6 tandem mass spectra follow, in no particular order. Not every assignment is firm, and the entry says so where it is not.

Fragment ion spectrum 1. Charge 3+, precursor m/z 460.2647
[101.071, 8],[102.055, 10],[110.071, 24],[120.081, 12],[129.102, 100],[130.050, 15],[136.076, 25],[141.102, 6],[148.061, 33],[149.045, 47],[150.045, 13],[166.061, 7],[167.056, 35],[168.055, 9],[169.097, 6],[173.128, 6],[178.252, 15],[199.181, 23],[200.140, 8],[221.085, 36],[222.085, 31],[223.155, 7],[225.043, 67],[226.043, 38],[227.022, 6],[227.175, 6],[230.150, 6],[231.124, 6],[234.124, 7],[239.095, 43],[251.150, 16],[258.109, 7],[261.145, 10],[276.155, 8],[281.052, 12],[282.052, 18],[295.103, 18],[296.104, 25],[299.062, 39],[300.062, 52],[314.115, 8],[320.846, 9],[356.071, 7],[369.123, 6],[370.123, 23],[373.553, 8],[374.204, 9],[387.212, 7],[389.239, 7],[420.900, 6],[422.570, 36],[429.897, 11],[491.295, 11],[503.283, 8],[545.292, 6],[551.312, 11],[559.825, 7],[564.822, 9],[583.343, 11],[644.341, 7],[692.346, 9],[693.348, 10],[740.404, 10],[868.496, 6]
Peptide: LHDLRGQVAKLE
Assignment confidence: 0.85
Formula: C60H103N19O18
Share of listed intensity explained: 18%
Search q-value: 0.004
Order taken from the database: D3-A9
Labelled peaks:
* 101.071 = Q immonium
* 102.055 = E immonium
* 110.071 = H immonium
* 130.050 = y1-H2O
* 148.061 = y1
* 223.155 = a2
* 251.150 = b2
* 261.145 = y2
* 389.239 = y3
* 422.570 = y11+++
* 551.312 = b10-NH3++
* 559.825 = b10++
* 564.822 = y10++

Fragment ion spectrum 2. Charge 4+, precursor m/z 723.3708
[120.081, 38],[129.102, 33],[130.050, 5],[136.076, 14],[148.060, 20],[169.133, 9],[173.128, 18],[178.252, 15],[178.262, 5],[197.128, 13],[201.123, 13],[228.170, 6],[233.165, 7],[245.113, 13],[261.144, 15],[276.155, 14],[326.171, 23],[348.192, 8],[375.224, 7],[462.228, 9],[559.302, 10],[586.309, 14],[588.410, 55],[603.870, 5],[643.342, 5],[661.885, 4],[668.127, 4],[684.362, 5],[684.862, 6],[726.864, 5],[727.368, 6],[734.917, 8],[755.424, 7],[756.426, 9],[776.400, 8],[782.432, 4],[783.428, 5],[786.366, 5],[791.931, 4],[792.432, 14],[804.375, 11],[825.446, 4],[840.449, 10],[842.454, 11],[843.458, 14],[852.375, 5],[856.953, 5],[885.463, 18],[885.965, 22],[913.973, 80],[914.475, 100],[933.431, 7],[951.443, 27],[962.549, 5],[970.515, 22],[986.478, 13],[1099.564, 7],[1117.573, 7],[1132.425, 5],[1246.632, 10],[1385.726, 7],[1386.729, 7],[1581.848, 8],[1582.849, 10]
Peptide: VKSTN(+0.98)GDTFLGGEDFDQALLRHIVKE
Assignment confidence: 0.80
Labelled peaks:
* 120.081 = F immonium
* 130.050 = y1-H2O
* 148.060 = y1
* 228.170 = b2
* 276.155 = y2
* 375.224 = y3
* 603.870 = y10++
* 734.917 = y12++
* 783.428 = y13-H2O++
* 786.366 = b8-H2O
* 792.432 = y13++
* 804.375 = b8
* 856.953 = y14++
* 885.463 = y15++
* 885.965 = y15++ isotope
* 913.973 = y16++
* 914.475 = y16++ isotope
* 933.431 = b9-H2O
* 951.443 = b9
* 970.515 = y17++

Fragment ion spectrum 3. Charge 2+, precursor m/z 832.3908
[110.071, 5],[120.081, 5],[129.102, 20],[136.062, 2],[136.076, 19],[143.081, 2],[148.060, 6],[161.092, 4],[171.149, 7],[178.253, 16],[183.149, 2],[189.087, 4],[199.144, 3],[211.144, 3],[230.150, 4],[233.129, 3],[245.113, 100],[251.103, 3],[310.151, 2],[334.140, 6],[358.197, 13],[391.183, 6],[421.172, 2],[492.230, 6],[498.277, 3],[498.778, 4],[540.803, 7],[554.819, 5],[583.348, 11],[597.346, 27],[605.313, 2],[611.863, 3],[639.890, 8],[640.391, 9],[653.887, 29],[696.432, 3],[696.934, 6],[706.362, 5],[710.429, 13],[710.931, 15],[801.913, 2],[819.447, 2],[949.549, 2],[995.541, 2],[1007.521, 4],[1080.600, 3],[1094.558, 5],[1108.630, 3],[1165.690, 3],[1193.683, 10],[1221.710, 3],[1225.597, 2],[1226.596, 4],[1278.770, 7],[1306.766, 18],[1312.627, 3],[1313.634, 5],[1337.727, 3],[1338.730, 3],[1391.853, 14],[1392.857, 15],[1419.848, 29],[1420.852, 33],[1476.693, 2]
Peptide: STYSMSSTLTLTKDE
Assignment confidence: 0.90
Formula: C69H114N16O29S
Share of listed intensity explained: 13%
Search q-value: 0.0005
Order taken from the database: S1-T2, S7-T8, K13-D14
Labelled peaks:
* 136.076 = Y immonium
* 148.060 = y1
* 161.092 = a2
* 189.087 = b2
* 334.140 = b3-H2O
* 391.183 = y3
* 421.172 = b4-H2O
* 492.230 = y4
* 605.313 = y5
* 706.362 = y6
* 819.447 = y7
* 1007.521 = y9
* 1094.558 = y10
* 1225.597 = y11
* 1312.627 = y12

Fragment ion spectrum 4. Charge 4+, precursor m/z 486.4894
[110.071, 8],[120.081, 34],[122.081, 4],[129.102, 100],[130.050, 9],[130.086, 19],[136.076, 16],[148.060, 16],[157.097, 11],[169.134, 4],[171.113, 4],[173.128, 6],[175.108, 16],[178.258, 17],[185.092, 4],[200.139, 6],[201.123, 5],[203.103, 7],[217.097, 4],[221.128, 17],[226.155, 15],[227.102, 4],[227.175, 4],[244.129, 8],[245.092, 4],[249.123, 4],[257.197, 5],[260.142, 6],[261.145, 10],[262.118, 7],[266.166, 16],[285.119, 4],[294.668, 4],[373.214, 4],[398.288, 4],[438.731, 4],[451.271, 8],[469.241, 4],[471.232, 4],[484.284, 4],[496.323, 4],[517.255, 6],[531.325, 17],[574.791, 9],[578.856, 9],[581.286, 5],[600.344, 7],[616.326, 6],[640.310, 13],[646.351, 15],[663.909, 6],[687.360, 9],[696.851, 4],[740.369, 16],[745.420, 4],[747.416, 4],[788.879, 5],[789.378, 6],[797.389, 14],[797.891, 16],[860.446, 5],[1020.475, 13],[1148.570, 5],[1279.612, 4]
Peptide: TTFNSIMKC(+57.02)DVDIRKD
Assignment confidence: 0.99
Formula: C81H135N23O28S2
Share of listed intensity explained: 39%
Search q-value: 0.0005
Order taken from the database: I13-D16
Labelled peaks:
* 120.081 = F immonium
* 175.108 = a2
* 185.092 = b2-H2O
* 203.103 = b2
* 244.129 = y2-H2O
* 266.166 = y4++
* 373.214 = y6++
* 398.288 = internal IRK
* 484.284 = internal VDIR
* 531.325 = y4
* 574.791 = y9++
* 640.310 = y10++
* 646.351 = y5
* 696.851 = y11++
* 740.369 = y12++
* 745.420 = y6
* 788.879 = y13-NH3++
* 789.378 = y13-NH3++ isotope
* 797.389 = y13++
* 797.891 = y13++ isotope
* 860.446 = y7
* 1020.475 = y8
* 1148.570 = y9
* 1279.612 = y10

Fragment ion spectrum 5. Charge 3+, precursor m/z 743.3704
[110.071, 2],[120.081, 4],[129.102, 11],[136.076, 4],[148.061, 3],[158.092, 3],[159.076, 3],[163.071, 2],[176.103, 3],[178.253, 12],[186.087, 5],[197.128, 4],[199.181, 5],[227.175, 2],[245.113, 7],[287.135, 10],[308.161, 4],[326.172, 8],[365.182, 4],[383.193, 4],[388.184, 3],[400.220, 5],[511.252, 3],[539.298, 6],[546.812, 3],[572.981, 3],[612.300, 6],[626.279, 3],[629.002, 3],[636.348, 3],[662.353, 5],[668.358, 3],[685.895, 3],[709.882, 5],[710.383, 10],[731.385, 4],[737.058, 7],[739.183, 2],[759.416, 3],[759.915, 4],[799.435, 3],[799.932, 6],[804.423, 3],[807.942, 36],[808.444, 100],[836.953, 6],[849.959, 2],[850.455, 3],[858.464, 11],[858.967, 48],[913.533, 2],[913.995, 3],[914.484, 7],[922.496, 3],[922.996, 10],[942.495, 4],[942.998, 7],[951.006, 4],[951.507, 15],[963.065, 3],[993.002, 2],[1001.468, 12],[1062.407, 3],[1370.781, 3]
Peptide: no confident match

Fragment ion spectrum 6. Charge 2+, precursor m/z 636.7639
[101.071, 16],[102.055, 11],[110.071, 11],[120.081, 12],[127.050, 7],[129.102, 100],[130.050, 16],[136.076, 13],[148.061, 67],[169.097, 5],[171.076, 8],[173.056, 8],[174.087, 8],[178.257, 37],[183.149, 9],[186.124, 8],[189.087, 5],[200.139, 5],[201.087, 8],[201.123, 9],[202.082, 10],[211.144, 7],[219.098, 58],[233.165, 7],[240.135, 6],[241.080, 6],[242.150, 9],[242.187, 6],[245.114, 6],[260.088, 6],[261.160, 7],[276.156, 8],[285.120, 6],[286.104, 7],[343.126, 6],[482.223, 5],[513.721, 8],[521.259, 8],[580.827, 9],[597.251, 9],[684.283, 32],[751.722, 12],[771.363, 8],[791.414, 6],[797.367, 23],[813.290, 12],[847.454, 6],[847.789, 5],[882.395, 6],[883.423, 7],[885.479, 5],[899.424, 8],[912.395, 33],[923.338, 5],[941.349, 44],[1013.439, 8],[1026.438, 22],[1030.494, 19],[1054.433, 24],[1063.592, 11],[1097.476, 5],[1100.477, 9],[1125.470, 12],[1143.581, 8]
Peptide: GDSTDLSDQIAE with a sodium ion in place of a proton (+21.982 Da); the site is not settled
Assignment confidence: 0.90
Labelled peaks:
* 101.071 = Q immonium
* 102.055 = E immonium
* 130.050 = y1-H2O
* 148.061 = y1
* 171.076 = internal ST-H2O
* 173.056 = b2
* 189.087 = internal ST
* 201.087 = y2-H2O
* 201.123 = internal LS
* 219.098 = y2
* 242.150 = internal QI
* 260.088 = b3
* 343.126 = b4-H2O
* 597.251 = y5
* 684.283 = y6
* 797.367 = y7
* 813.290 = b8
* 912.395 = y8
* 923.338 = b9-H2O
* 941.349 = b9
* 1013.439 = y9
* 1026.438 = a10
* 1054.433 = b10
* 1097.476 = a11
* 1100.477 = y10
* 1125.470 = b11

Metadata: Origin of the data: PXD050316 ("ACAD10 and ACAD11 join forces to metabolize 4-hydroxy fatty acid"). The sample was prepared from Homo sapiens. HA/SBP-tagged ACAD10 affinity-purified from HepG2 lysate with anti-HA or streptavidin beads; S-Trap digestion with trypsin/LysC; nano-LC reversed-phase C18 gradient; Orbitrap Fusion Lumos DDA with HCD, Orbitrap MS1/MS2; Proteome Discoverer Sequest search. Recorded for this sample: material: cell lysate affinity pull-down; extract: anti-HA pull-down. MS2 spectra: HCD, acquired on Orbitrap Fusion Lumos.